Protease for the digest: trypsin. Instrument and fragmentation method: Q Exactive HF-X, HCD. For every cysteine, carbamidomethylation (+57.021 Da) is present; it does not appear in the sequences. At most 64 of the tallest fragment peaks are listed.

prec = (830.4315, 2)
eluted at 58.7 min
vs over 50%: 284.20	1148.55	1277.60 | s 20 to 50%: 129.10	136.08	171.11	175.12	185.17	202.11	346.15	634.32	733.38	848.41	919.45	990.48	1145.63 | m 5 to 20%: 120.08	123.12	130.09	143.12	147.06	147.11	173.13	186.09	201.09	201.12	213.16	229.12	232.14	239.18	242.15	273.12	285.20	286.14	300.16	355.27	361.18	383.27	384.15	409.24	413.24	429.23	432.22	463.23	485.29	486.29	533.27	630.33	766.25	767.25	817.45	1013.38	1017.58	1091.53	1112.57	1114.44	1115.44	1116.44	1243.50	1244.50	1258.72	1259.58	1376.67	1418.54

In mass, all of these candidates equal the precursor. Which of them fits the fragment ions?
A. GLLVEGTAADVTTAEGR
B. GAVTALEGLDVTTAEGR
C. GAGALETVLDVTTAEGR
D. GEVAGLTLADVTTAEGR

Answer: A

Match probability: 0.99
Labelled peaks:
ion	m/z
b_3	284.20
y_12	1148.55
y_13	1277.60
y_9	919.45
y_10	990.48
b_2	171.11
y_8	848.41
y_1	175.12
y_7	733.38
y_6	634.32
int. LV-CO	185.17
int. VT	201.12
y_11	1091.53
int. VT-CO	173.13
y_2	232.14
a_2	143.12
y_13-H2O	1259.58
y_14	1376.67
b_4	383.27
int. LV	213.16
int. VE	229.12
a_4	355.27
y_5	533.27
int. AE	201.09
y_3	361.18
int. VEG	286.14
y_4	432.22